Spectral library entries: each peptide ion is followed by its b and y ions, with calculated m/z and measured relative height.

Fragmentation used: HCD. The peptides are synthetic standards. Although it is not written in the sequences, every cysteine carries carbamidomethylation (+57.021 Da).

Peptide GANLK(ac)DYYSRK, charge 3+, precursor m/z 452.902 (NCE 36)
129.066 420 b2
147.113 70 y1
243.109 100 b3
277.158 50 y4²⁺
303.214 60 y2
356.193 30 b4
358.690 20 y5²⁺
390.246 420 y3
416.203 70 y6²⁺
501.256 280 y7²⁺
553.309 539 y4
557.798 60 y8²⁺
614.820 10 y9²⁺
716.373 699 y5
831.400 999 y6
1001.505 440 y7

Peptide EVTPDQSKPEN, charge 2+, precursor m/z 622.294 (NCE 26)
133.061 80 y1
262.103 20 y2
330.166 110 b3
359.156 240 y3
457.714 999 y8²⁺
487.251 70 y4
542.246 40 b5
556.267 220 b10²⁺
574.283 160 y5
702.342 90 y6
817.369 70 y7
914.421 999 y8

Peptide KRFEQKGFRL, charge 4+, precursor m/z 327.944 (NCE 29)
132.102 20 y1
218.139 40 y3²⁺
246.650 10 y4²⁺
281.161 70 b4²⁺
288.203 180 y2
310.698 20 y5²⁺
342.191 20 y8³⁺
345.190 40 b5²⁺
374.727 20 y6²⁺
394.224 190 y9³⁺
435.271 330 y3
439.248 20 y7²⁺
492.293 999 y4
512.782 60 y8²⁺
620.388 120 y5
689.373 30 b5
748.446 40 y6

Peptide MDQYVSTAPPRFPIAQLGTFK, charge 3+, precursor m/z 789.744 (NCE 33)
147.113 260 y1
247.075 310 b2
294.181 440 y2
375.133 889 b3
395.229 170 y3
452.250 330 y4
538.197 220 b4
565.334 260 y5
637.265 30 b5
687.898 90 y12²⁺
693.393 80 y6
736.425 959 y13²⁺
764.430 120 y7
771.943 210 y14²⁺
802.401 30 b14²⁺
822.467 280 y15²⁺
865.983 999 y16²⁺
877.514 30 y8
915.517 490 y17²⁺
974.567 100 y9
997.049 190 y18²⁺
1061.078 50 y19²⁺
1118.592 60 y20²⁺
1121.635 40 y10
1374.789 60 y12
1471.842 170 y13
1542.879 30 y14

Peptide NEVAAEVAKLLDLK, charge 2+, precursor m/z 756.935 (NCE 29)
147.113 172 y1
244.093 999 b2
260.197 531 y2
343.161 734 b3
375.224 125 y3
414.198 234 b4
485.235 94 b5
488.308 94 y4
514.821 16 y9²⁺
550.340 62 y10²⁺
585.858 140 y11²⁺
601.392 125 y5
614.278 109 b6
627.340 16 b12²⁺
635.392 359 y12²⁺
699.914 62 y13²⁺
713.346 62 b7
729.487 125 y6
784.384 47 b8
800.524 281 y7
899.592 250 y8
1025.563 94 b10
1028.635 297 y9
1099.672 437 y10
1138.647 47 b11
1170.709 749 y11
1253.674 234 b12
1269.778 203 y12
1366.758 31 b13

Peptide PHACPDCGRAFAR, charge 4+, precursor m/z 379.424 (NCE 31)
175.119 180 y1
235.119 889 b2
246.156 60 y2
306.156 170 b3
318.152 20 y8³⁺
339.196 160 y6²⁺
350.503 90 y9³⁺
393.224 60 y3
419.211 999 y7²⁺
464.262 120 y4
466.187 230 b4
476.725 470 y8²⁺
525.251 579 y9²⁺

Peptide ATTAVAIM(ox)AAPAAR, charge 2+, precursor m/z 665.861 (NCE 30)
173.092 120 b2
246.156 70 y2
274.140 90 b3
345.177 490 b4
414.246 20 y4
444.245 589 b5
485.283 969 y5
493.776 40 y10²⁺
529.295 20 y11²⁺
556.320 500 y6
579.819 20 y12²⁺
628.366 130 b7
630.342 20 y13²⁺
775.402 260 b8
846.439 40 b9
887.477 999 y9
986.545 330 y10
1057.582 90 y11
1158.630 50 y12

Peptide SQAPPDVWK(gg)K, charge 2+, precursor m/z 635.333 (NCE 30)
147.113 30 y1
216.098 539 b2
287.135 280 b3
389.251 30 y2
443.743 70 y6²⁺
492.269 999 y7²⁺
527.788 70 y8²⁺
575.330 60 y3
674.398 40 y4
695.336 10 b7
789.425 30 y5
886.478 290 y6
983.531 729 y7
1054.568 270 y8

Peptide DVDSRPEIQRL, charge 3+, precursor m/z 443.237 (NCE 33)
132.102 45 y1
215.103 106 b2
378.224 61 y6²⁺
416.262 45 y3
456.275 30 y7²⁺
499.791 696 y8²⁺
529.346 30 y4
557.304 999 y9²⁺
755.441 91 y6